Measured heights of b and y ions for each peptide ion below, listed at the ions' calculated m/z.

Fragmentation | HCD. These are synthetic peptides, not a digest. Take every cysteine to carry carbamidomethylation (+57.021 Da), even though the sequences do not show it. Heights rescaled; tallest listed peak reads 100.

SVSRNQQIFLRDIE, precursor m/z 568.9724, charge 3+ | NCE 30
148.06 : 12% (y1)
187.11 : 25% (b2)
272.65 : 1% (b5^2+)
336.67 : 8% (b6^2+)
396.72 : 2% (y6^2+)
400.70 : 15% (b7^2+)
430.24 : 2% (b4)
453.26 : 2% (y7^2+)
457.25 : 4% (b8^2+)
532.27 : 9% (y4)
544.28 : 4% (b5)
587.32 : 2% (b10^2+)
645.36 : 28% (y5)
672.34 : 14% (b6)
716.39 : 3% (y11^2+)
722.89 : 20% (b12^2+)
759.90 : 100% (y12^2+)
779.43 : 8% (b13^2+)
792.43 : 80% (y6)
800.40 : 31% (b7)
809.44 : 2% (y13^2+)
905.51 : 28% (y7)
913.48 : 7% (b8)
1033.57 : 4% (y8)

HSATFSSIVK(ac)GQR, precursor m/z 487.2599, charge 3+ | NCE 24
175.12 : 4% (y1)
225.10 : 1% (b2)
265.66 : 13% (y4^2+)
296.14 : 1% (b3)
303.18 : 5% (y2)
315.19 : 31% (y5^2+)
316.15 : 3% (b6^2+)
359.66 : 1% (b7^2+)
360.20 : 79% (y3)
371.73 : 9% (y6^2+)
397.18 : 6% (b4)
415.25 : 1% (y7^2+)
416.20 : 5% (b8^2+)
458.76 : 2% (y8^2+)
465.74 : 3% (b9^2+)
530.30 : 80% (y4)
544.25 : 11% (b5)
550.79 : 3% (b10^2+)
579.30 : 1% (b11^2+)
629.37 : 100% (y5)
631.28 : 6% (b6)
718.32 : 40% (b7)
742.46 : 13% (y6)
829.49 : 8% (y7)
831.40 : 26% (b8)
916.52 : 1% (y8)
930.47 : 14% (b9)

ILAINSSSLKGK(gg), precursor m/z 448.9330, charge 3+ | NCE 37
227.18 : 100% (b2)
261.16 : 40% (y1)
298.21 : 41% (b3)
318.18 : 54% (y2)
410.73 : 4% (y7^2+)
446.27 : 91% (y3)
559.36 : 32% (y4)
646.39 : 53% (y5)
733.42 : 44% (y6)
820.45 : 59% (y7)
934.50 : 51% (y8)

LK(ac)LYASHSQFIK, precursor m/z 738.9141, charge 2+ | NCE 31
147.11 : 18% (y1)
260.20 : 5% (y2)
284.20 : 100% (b2)
397.28 : 33% (b3)
407.27 : 9% (y3)
535.32 : 4% (y4)
535.79 : 9% (b9^2+)
540.78 : 3% (y9^2+)
597.32 : 10% (y10^2+)
622.36 : 18% (y5)
682.37 : 19% (y11^2+)
759.41 : 11% (y6)
846.45 : 26% (y7)
917.48 : 36% (y8)
942.50 : 3% (b8)
1080.55 : 60% (y9)
1193.63 : 81% (y10)
1217.63 : 11% (b10)
1330.72 : 6% (b11)

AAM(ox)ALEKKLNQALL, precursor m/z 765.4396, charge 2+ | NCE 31
132.10 : 4% (y1)
143.08 : 22% (b2)
245.19 : 17% (y2)
290.12 : 100% (b3)
361.15 : 100% (b4)
474.24 : 43% (b5)
543.80 : 4% (b10^2+)
558.32 : 9% (y5)
603.28 : 22% (b6)
607.83 : 17% (b11^2+)
643.35 : 52% (b12^2+)
694.40 : 26% (y12^2+)
699.89 : 61% (b13^2+)
729.92 : 9% (y13^2+)
799.50 : 17% (y7)
859.47 : 17% (b8)
927.60 : 26% (y8)
972.55 : 17% (b9)
1056.64 : 43% (y9)
1086.60 : 13% (b10)
1169.73 : 22% (y10)
1240.76 : 17% (y11)
1285.69 : 4% (b12)